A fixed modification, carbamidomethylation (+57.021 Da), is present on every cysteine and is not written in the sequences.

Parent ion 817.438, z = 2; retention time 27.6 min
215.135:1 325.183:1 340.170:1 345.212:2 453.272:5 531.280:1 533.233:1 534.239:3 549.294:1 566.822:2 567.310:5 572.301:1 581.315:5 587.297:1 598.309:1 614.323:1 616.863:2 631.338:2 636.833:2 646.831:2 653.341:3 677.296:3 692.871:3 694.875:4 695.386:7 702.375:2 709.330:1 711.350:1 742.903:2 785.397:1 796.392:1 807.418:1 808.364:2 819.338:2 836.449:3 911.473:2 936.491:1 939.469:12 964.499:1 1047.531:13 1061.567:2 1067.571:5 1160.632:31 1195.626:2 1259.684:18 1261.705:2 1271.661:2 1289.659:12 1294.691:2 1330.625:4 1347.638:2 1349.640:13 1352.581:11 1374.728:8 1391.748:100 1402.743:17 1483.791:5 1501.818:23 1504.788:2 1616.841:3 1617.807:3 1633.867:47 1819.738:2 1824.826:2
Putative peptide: EIPVQKPGPDEVLVN
Assignment confidence: 0.98
Other contenders: none found
PTMs: none; Elemental formula: C73H120N18O24; Calculated monoisotopic mass: 1632.8723 Da; Backbone bonds with an ion: 10 of 14; Taxon: Periconia digitata; Observed mass: 1632.861 Da; Peptide ends: one end was not made by the enzyme; Order taken from the database: E1-I2, P7-G8, P9-D10, E11-V12
Ions assigned: 1391.748 = y13; 1633.867 = precursor; 1501.818 = b14; 1402.743 = b13; 1289.659 = b12; 939.469 = y9; 1374.728 = y13-NH3; 1067.571 = y10; 1483.791 = b14-H2O; 567.310 = b5; 692.871 = b13-H2O^2; 345.212 = y3; 1061.567 = b10; 1294.691 = y12; 1271.661 = b12-H2O; 742.903 = b14-NH3^2; 1195.626 = y11; 636.833 = b12-NH3^2; 598.309 = y11^2; 325.183 = int PVQ; 785.397 = y7; 215.135 = a2; 531.280 = b10^2; 587.297 = b11-NH3^2; 549.294 = b5-H2O

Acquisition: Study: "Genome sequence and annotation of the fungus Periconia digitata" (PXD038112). Organism(s): Periconia digitata. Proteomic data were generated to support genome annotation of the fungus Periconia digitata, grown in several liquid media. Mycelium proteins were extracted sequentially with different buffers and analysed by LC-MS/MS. Experimental condition: strain: Y3 (CNCM I-4278); material: mycelium. Proteins were proteolysed with trypsin. The measurements were made on timsTOF Pro.